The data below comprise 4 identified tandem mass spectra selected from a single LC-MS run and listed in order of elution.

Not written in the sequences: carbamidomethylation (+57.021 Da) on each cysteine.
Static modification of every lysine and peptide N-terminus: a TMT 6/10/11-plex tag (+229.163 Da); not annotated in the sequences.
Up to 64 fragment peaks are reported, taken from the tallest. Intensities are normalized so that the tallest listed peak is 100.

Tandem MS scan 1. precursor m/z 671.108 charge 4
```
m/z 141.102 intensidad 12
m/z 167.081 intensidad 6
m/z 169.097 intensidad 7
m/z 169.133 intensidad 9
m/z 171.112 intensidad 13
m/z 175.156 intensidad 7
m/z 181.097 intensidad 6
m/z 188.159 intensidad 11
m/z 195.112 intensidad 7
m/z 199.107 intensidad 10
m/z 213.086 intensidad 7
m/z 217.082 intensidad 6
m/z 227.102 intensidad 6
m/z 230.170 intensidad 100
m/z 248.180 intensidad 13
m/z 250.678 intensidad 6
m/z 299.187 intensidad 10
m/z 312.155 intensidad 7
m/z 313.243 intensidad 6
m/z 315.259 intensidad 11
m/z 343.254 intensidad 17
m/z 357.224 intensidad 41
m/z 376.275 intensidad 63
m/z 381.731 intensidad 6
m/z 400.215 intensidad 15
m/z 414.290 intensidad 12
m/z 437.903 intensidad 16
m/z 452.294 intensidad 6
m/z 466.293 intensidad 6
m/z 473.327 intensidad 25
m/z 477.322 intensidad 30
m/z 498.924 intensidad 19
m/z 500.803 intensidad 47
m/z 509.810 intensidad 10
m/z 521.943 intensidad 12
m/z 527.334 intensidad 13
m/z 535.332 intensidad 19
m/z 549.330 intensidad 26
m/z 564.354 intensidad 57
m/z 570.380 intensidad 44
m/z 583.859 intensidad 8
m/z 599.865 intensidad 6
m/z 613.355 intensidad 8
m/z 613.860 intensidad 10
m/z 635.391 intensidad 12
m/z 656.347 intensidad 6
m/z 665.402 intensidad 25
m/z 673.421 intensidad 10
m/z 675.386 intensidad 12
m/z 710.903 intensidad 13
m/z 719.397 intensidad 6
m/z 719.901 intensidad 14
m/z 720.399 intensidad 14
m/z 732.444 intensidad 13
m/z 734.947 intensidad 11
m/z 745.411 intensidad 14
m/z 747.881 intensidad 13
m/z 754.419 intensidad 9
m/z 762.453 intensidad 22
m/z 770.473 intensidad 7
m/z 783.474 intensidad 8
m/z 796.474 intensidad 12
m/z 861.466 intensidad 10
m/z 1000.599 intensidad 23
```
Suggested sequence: IACKS(ph)PQPDPVDTPASTK with an M+2 precursor
ID confidence: 0.99
Other contenders: none in contention
Fragment annotation:
  230.170 whole tag
  376.275 y1
  564.354 y3
  500.803 b5-H3PO4²⁺
  477.322 y2
  549.330 b6-H3PO4²⁺
  1000.599 b5-H3PO4
  343.254 b1
  720.399 b9-H3PO4²⁺ iso2
  719.901 b9-H3PO4²⁺ iso1
  732.444 y5
  635.391 y4
  414.290 b2
  315.259 a1
  613.860 b7-H3PO4²⁺ iso1
  613.355 b7-H3PO4²⁺
  312.155 int. DPV
  466.293 b4²⁺
  719.397 b9-H3PO4²⁺

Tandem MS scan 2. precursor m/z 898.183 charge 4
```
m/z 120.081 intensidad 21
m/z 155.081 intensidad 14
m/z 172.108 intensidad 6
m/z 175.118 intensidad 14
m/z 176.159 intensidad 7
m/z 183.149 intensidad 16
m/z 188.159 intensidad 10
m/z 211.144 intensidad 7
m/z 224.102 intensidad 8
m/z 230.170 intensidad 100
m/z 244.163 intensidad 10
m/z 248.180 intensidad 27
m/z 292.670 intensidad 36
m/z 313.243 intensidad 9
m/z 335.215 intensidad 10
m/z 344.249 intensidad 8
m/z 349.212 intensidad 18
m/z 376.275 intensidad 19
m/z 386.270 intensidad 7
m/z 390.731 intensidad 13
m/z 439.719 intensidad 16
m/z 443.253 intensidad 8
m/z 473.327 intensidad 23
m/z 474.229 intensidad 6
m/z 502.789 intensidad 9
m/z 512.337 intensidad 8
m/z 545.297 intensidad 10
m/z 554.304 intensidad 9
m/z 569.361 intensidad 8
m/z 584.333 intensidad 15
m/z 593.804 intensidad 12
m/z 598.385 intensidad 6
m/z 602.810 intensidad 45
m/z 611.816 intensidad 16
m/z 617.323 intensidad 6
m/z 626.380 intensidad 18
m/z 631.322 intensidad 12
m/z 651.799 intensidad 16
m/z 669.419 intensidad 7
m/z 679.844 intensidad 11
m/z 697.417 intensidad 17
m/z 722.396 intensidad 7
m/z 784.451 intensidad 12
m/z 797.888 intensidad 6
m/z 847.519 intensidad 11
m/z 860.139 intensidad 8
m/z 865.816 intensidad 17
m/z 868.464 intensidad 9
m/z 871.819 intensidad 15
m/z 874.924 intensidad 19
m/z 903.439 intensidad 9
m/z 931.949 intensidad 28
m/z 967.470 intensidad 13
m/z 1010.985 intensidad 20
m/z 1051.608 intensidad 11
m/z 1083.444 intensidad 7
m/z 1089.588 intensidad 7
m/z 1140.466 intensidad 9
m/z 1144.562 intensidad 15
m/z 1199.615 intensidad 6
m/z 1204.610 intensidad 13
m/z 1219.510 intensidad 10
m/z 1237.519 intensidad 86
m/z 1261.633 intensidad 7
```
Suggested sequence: RES(ph)LTSFGN(deam)GPLSAGGPGKPGGGGGGSGSSSMSR
ID confidence: 0.90
Other contenders: none in contention
Fragment annotation:
  230.170 whole tag
  1237.519 y15
  602.810 b9-H3PO4²⁺
  292.670 b3-H3PO4²⁺
  931.949 y20²⁺
  120.081 imm F
  1010.985 y22²⁺
  874.924 y18²⁺
  349.212 b4-H3PO4²⁺
  697.417 b4-H3PO4
  439.719 b5-H2O²⁺
  183.149 int. PL-CO
  651.799 b9²⁺
  1144.562 y25²⁺
  584.333 b3-H3PO4
  155.081 int. GP
  175.118 y1
  967.470 y21²⁺
  1204.610 b9-H3PO4
  631.322 b10-H3PO4²⁺
  679.844 b11-H3PO4²⁺
  1219.510 y15-H2O
  545.297 b8-H3PO4²⁺
  1140.466 y14
  903.439 y19²⁺
  569.361 int. GPGK
  512.337 int. PGK
  443.253 b6-H3PO4²⁺
  1261.633 b10-H3PO4
  386.270 b1
  1083.444 y13
  1089.588 b8-H3PO4
  211.144 int. PL
  797.888 y16²⁺

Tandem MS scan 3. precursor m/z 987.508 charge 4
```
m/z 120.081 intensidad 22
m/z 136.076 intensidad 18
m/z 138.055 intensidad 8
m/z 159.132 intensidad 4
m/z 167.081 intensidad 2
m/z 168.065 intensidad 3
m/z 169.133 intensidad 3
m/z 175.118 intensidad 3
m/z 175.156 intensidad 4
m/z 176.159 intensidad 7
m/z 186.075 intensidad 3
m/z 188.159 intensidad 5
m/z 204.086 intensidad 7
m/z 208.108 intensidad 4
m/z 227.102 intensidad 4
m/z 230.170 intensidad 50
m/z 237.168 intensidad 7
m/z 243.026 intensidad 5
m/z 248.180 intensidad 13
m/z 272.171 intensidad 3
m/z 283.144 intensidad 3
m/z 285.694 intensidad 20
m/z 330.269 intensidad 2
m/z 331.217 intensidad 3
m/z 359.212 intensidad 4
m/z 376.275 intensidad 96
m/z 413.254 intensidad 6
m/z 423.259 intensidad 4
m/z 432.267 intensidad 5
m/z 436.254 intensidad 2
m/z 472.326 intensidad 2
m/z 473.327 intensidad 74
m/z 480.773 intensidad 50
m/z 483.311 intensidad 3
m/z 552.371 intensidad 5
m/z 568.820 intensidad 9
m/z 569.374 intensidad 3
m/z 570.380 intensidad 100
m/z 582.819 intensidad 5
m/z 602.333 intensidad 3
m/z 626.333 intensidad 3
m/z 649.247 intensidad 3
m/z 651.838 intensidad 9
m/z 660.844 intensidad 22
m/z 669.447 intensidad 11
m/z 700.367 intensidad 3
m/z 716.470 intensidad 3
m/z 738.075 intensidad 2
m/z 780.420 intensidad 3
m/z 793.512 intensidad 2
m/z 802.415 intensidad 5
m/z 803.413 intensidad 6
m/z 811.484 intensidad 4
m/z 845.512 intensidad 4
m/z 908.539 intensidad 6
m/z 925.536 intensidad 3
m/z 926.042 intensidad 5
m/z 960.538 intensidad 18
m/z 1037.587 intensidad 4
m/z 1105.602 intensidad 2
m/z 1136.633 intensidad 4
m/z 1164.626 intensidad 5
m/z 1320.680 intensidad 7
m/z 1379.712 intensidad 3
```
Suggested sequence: EKEN(deam)GFSS(ph)PPQIKDEPEDDGYFVPPK
ID confidence: 0.90
Other contenders: none in contention
Fragment annotation:
  570.380 y3
  376.275 y1
  473.327 y2
  480.773 b4²⁺
  230.170 whole tag
  120.081 imm F
  660.844 b8-H3PO4²⁺
  285.694 y3²⁺
  136.076 imm Y
  960.538 b4
  669.447 y4
  1320.680 b8-H3PO4
  237.168 y2²⁺
  908.539 int. PPQIKD
  582.819 b6²⁺
  552.371 y3-H2O
  1164.626 b6
  359.212 b1
  845.512 b3
  423.259 b3²⁺
  227.102 int. EP
  811.484 int. PQIKD
  1136.633 a6
  626.333 b7²⁺
  331.217 a1
  602.333 int. KEN(deam)
  716.470 b2
  436.254 int. PPQI
  793.512 int. PPQIK

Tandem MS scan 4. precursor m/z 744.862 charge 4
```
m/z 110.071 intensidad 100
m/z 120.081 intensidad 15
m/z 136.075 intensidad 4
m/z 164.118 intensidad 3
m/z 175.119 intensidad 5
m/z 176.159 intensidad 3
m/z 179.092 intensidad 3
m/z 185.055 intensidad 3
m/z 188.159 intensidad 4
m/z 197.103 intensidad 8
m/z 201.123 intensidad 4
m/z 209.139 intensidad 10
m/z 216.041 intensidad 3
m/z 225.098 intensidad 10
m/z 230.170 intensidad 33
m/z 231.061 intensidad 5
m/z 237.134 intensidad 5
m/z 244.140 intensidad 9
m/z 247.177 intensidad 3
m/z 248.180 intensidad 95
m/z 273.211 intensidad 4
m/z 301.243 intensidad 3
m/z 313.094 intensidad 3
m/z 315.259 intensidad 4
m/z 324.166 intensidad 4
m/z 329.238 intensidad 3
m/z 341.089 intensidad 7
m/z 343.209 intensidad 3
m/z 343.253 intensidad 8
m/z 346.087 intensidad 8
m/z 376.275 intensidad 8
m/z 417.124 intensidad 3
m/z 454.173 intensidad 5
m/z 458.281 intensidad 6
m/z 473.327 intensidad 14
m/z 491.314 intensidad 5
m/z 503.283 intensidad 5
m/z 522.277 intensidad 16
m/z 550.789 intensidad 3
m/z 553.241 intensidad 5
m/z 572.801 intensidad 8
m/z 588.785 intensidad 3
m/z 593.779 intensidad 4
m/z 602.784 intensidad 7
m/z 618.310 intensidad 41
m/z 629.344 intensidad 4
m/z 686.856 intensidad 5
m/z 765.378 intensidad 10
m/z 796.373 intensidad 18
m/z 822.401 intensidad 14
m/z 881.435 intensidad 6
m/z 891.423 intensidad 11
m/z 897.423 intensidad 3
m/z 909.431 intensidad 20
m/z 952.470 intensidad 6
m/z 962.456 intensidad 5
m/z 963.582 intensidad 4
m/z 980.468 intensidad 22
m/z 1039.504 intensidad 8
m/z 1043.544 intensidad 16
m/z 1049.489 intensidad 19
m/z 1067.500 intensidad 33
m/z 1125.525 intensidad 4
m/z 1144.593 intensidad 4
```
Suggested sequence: LCDFGSASHVADNDITPYLVSRFY
ID confidence: 0.90
Other contenders: none in contention
Fragment annotation:
  110.071 imm H
  618.310 b3
  230.170 whole tag
  1067.500 b8
  980.468 b7
  909.431 b6
  1049.489 b8-H2O
  120.081 imm F
  822.401 b5
  891.423 b6-H2O
  225.098 int. SH
  209.139 int. HV-CO
  765.378 b4
  244.140 int. SR
  343.253 b1
  1039.504 a8
  197.103 int. SH-CO
  602.784 b9²⁺
  881.435 a6
  952.470 a7
  503.283 b2
  237.134 int. HV
  962.456 b7-H2O
  593.779 b9-H2O²⁺
  315.259 a1
  136.075 imm Y
  324.166 int. SHV
  343.209 int. VSR

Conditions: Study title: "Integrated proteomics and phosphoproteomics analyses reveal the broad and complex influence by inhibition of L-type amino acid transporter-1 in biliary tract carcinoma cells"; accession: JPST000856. Taxon: Homo sapiens. Sample details: strain: KKU-213; material: biliary tract cancer cells; extract: IMAC phosphopeptide enrichment. The digest was prepared with trypsin. The measurements were made on Q Exactive.